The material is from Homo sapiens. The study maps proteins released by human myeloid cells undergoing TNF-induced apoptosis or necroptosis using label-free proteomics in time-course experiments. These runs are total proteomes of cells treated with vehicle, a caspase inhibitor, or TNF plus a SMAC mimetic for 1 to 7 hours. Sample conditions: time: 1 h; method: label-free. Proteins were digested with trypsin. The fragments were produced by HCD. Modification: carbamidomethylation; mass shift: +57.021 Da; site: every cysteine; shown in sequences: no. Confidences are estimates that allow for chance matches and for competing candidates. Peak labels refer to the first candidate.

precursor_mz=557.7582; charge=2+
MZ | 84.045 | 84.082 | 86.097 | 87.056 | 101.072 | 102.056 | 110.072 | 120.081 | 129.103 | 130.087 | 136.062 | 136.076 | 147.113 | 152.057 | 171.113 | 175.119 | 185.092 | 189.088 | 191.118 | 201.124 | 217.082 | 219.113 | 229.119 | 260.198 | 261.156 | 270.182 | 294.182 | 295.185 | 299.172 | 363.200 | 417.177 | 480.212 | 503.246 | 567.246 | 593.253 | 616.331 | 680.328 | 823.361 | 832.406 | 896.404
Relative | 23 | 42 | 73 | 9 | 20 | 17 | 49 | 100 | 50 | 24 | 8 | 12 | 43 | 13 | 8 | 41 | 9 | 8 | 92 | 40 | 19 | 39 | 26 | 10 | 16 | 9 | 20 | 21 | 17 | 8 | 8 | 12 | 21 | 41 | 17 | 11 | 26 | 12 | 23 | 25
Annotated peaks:
120.081  Imm-F
191.118  a2+
86.097  Imm-L/I
129.103  y1-H2O+
147.113  y1+
84.082  Imm-K-NH3
567.246  y5+
201.124  int IS
219.113  b2+
680.328  y6+
896.404  y8+
130.087  y1-NH3+
84.045  Imm-E-H2O
832.406  y8-CH4SO+
503.246  y5-CH4SO+
217.082  int SE
102.056  Imm-E
480.212  y4+
616.331  y6-CH4SO+
417.177  b4-H2O+
189.088  int SE-CO
Ranking:
  AFSEISGM[Oxidation]EK (confidence 99%)
Formula: C47H75N11O18S | Calculated monoisotopic mass: 1113.5012 Da | Precursor error: +0.6 ppm | Share of listed intensity explained: 69% | Bond coverage: 5 of 9 | Source protein: Kinesin-like protein KIF15 (KIF15, Q9NS87) | Position in protein: 550-559 | Organism: Homo sapiens